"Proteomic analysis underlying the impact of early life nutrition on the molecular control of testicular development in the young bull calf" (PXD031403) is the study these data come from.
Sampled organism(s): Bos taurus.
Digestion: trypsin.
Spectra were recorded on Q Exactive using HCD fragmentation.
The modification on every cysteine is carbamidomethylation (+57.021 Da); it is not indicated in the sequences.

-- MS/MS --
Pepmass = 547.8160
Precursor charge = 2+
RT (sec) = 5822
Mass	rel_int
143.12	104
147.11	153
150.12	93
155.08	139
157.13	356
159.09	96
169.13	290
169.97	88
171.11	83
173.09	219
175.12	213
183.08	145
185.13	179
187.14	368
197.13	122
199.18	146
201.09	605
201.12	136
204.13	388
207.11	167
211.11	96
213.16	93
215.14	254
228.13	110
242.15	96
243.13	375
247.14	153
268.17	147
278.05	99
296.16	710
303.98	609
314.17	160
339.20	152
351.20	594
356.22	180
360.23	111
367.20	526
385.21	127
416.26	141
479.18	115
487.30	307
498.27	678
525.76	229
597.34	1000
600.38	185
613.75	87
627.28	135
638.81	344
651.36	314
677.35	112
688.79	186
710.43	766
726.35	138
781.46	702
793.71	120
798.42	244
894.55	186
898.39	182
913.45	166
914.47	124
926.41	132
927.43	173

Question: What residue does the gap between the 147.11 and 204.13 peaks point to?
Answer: The spacing of 57.02 matches glycine (G), whose residue mass is 57.02.

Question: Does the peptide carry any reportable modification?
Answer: None.

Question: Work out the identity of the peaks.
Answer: {"y1": 147.11, "y2": 204.13, "y3": 351.20, "y4": 498.27, "y5": 597.34, "y6": 710.43, "y7": 781.46, "y8": 894.55, "b2": 201.09, "b3": 314.17, "b4": 385.21, "b2-18": 183.08, "b3-18": 296.16, "b4-18": 367.20, "a2": 173.09, "AL-28 internal": 157.13, "AL internal": 185.13, "IV internal": 213.16, "VF internal": 247.14, "IVF internal": 360.23}

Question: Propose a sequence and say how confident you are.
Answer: EALAIVFFGK
Probability correct: 99%
Other candidates: none close

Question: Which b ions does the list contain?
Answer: b2, b3 and b4.